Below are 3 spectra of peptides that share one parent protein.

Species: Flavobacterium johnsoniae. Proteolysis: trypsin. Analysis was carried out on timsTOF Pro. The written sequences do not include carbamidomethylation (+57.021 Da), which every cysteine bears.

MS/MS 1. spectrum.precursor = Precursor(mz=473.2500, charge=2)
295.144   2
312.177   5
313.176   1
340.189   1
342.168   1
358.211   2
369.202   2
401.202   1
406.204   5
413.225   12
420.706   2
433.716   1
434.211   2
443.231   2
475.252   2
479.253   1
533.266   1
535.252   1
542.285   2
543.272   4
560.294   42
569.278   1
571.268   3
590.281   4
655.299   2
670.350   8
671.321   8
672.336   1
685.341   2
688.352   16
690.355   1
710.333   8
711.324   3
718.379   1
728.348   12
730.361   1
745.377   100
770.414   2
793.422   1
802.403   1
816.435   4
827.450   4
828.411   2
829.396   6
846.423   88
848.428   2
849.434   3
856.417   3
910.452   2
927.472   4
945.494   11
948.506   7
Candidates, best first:
  VTGQFTHR (99%)
Marked peaks: 745.377 -> y6, 846.423 -> y7, 560.294 -> y4, 688.352 -> y5, 728.348 -> y6-NH3, 413.225 -> y3, 945.494 -> p, 671.321 -> y5-NH3, 670.350 -> y5-H2O, 829.396 -> y7-NH3, 312.177 -> y2, 543.272 -> y4-NH3, 542.285 -> y4-H2O, 828.411 -> y7-H2O, 533.266 -> b5

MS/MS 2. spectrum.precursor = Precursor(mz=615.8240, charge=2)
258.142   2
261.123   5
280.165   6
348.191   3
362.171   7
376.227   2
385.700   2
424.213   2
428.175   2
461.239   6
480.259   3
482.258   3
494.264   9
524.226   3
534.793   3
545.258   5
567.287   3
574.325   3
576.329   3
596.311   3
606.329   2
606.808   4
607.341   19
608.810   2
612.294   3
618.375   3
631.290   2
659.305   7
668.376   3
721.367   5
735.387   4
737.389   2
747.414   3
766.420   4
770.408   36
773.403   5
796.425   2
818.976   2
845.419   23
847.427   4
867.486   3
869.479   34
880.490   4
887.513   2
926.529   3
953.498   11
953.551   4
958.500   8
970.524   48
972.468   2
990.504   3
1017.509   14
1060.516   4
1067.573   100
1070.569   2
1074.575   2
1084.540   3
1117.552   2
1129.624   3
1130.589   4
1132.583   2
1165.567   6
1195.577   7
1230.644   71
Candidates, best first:
  YPTVYLAFEK (99%)
Marked peaks: 1067.573 -> y9, 1230.644 -> p, 970.524 -> y8, 770.408 -> y6, 869.479 -> y7, 607.341 -> y5, 953.498 -> y8-NH3, 494.264 -> y4, 362.171 -> b3, 461.239 -> b4, 261.123 -> b2, 606.808 -> p-H2O++, 1084.540 -> b9, 348.191 -> internal YLA, 574.325 -> internal PTVYL, 737.389 -> b6, 258.142 -> y2-H2O

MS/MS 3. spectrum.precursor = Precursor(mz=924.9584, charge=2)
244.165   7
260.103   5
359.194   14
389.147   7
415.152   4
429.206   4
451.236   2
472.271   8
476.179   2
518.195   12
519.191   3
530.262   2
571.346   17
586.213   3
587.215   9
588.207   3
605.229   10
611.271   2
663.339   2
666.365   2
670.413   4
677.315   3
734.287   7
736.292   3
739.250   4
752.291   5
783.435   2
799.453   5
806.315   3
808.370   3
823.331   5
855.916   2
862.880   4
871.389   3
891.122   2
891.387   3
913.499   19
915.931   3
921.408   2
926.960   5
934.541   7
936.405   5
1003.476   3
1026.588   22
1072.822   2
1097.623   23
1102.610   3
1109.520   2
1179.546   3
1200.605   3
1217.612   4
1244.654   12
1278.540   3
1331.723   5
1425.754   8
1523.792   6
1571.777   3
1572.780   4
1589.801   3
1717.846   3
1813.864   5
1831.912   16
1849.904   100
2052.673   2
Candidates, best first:
  MQEESFALNEVVIDPK (99%)
Marked peaks: 1097.623 -> y10, 1026.588 -> y9, 913.499 -> y8, 571.346 -> y5, 359.194 -> y3, 518.195 -> b4, 605.229 -> b5, 587.215 -> b5-H2O, 472.271 -> y4, 244.165 -> y2, 734.287 -> b6-H2O, 389.147 -> b3, 799.453 -> y7, 823.331 -> b7, 1331.723 -> y12, 752.291 -> b6, 936.405 -> b8, 260.103 -> b2, 1572.780 -> y14-NH3, 670.413 -> y6, 1717.846 -> y15, 588.207 -> b5-NH3, 1589.801 -> y14, 806.315 -> b7-NH3, 1571.777 -> y14-H2O, 666.365 -> y12++

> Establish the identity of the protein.
CarboxypepD_reg-like domain-containing protein (SAMN05444388_103111, A0A1M5KKC6).

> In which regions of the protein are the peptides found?
MQEESFALNEVVIDPK (93-108), VTGQFTHR (498-505), YPTVYLAFEK (648-657).

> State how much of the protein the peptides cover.
In residues: 34 of 829, or 4%.